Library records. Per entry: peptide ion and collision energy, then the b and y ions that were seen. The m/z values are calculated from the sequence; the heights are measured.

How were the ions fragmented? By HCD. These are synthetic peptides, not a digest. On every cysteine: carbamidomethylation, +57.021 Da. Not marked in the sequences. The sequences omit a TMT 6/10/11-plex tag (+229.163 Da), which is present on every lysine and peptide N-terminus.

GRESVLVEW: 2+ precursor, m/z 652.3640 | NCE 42
    205.097  43 "y1"
    287.192  5 "b1"
    330.187  43 "b4 2+"
    379.722  46 "b5 2+"
    436.264  100 "b6 2+"
    443.293  9 "b2"
    485.798  33 "b7 2+"
    550.319  21 "b8 2+"
    572.335  5 "b3"
    659.367  19 "b4"
    758.436  68 "b5"
    871.520  73 "b6"
    970.588  18 "b7"
    1099.631  5 "b8"

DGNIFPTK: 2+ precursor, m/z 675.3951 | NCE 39
    345.197  39 "b1"
    376.276  38 "y1"
    402.219  12 "b2"
    477.323  10 "y2"
    516.262  68 "b3"
    574.376  100 "y3"
    629.346  48 "b4"
    721.445  30 "y4"
    776.414  37 "b5"
    834.529  4 "y5"
    873.467  1 "b6"
    948.572  1 "y6"
    974.514  2 "b7"
    1005.593  6 "y7"

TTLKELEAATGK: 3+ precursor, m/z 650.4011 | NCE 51
    331.218  97 "b1"
    376.276  52 "y1"
    432.266  100 "b2"
    433.297  68 "y2"
    451.807  20 "b4 2+"
    516.329  59 "b5 2+"
    534.345  52 "y3"
    545.350  46 "b3"
    572.871  16 "b6 2+"
    605.382  28 "y4"
    637.392  33 "b7 2+"
    672.911  8 "b8 2+"
    676.419  29 "y5"
    708.429  3 "b9 2+"
    787.464  5 "b11 2+"
    805.462  12 "y6"
    902.608  7 "b4"
    918.546  7 "y7"
    1031.650  7 "b5"
    1047.588  4 "y8"
    1273.777  2 "b7"